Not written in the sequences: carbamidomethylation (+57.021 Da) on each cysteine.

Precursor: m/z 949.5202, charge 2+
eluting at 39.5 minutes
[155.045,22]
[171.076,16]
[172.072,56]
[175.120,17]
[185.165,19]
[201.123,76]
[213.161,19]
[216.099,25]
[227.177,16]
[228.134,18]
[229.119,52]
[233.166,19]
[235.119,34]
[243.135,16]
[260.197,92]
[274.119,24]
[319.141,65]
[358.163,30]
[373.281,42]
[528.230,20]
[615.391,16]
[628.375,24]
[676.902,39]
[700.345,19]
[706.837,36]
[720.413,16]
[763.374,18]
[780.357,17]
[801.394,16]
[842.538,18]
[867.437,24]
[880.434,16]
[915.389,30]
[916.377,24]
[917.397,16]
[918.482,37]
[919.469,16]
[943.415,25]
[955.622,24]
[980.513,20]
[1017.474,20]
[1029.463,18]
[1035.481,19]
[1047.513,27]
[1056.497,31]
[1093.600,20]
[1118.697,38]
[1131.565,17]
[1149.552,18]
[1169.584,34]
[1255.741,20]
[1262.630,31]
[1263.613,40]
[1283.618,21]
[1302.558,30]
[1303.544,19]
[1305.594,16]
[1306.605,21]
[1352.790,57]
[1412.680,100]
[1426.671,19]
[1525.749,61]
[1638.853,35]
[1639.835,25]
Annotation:
ion	m/z
y2 +IK	260.20
y3 +L	373.28
y7	842.54
y8 +L	955.62
y9 +Y	1118.70
y10 +H	1255.74
y10^2	628.38
y11 +P	1352.79
y11^2	676.90
y12^2 +S	720.41
b2 +DL	229.12
b3 +E	358.16
b7	780.36
b8 +Y	943.42
b9 +L	1056.50
b10 +L	1169.58
b11 +N	1283.62
b12 +E	1412.68
b12^2	706.84
b13 +I	1525.75
b13^2	763.37
b14 +L	1638.85
b5-H2O	528.23
a2	201.12
int LL	227.18
int LN	228.13
int PH	235.12
int LE	243.14
Call: DLETSPHYLLNEILIK (confidence 0.99)
Molecular formula: C87H140N20O27
Monoisotopic mass: 1897.0197 Da
Precursor mass error: +3.2 ppm
Share of listed intensity explained: 54%
Cleavages seen: 13 of 15
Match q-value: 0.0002
Residues whose order the peaks leave open: D1-L2, I15-K16
Further peaks fit a co-eluting peptide: SQYAHLTFSLNYLEEEGDMQNIIK, charge 3, m/z 948.46; its peaks: b2 216.10, b6 700.35, b7 801.39, y9 1047.51, y11 1305.59

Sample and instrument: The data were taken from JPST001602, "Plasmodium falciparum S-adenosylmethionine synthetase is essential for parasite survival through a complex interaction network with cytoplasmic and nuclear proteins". Conditions of this sample: organism: Plasmodium falciparum; strain: NF54; extract: streptavidin pull-down of biotinylated proteins; method: nanoLC-MS/MS Orbitrap Exploris 480 DDA positive mode. Cleaved with trypsin. Fragment ions were generated by HCD.